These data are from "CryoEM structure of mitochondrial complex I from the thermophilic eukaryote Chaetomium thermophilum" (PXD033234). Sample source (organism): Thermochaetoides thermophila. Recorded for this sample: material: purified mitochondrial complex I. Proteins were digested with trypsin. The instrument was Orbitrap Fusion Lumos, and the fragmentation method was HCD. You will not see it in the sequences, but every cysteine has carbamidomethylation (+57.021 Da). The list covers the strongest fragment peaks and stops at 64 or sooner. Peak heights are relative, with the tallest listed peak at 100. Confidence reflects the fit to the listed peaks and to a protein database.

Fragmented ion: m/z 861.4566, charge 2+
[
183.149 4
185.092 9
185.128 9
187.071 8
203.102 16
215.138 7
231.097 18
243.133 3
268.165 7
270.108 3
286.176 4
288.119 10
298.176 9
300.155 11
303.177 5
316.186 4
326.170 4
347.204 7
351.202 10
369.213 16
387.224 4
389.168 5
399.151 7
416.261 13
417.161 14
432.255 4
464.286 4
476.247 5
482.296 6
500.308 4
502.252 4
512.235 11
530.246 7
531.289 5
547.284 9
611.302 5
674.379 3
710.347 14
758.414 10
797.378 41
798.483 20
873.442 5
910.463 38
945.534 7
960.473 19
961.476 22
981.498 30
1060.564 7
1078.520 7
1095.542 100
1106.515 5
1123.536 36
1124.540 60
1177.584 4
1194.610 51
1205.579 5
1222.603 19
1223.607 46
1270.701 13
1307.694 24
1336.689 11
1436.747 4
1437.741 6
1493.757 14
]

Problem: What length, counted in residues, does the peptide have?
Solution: It contains 15 residues.

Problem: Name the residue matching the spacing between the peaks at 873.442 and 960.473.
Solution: The gap amounts to 87.031; the matching residue is serine (S) at residue mass 87.032.

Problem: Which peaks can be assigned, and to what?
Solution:
ion	m/z
b2	185.128
b3-H2O	268.165
b3	286.176
internal-LTT-H2O	298.176
y2	303.177
internal-LTT	316.186
b4-H2O	369.213
b4	387.224
y3	416.261
b5-H2O	482.296
b5	500.308
y4	531.289
y6	758.414
y7	873.442
y8	960.473
y8+i	961.476
y9-NH3	1106.515
y9	1123.536
y10-NH3	1205.579
y10	1222.603
y12	1436.747
y12+i	1437.741

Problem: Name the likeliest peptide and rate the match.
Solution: ALTTLVYSDNIDLQR 0.99
Looks chimeric with: TEGELVNALSYAEATR [z=2] - b2 231.097, b3 288.119, y3 347.204, b4 417.161, y4 476.247, b5 530.246, y5 547.284, y6 710.347, y7 797.378, y8 910.463, y9 981.498, y10 1095.542, y11 1194.610, y12 1307.694, y14 1493.757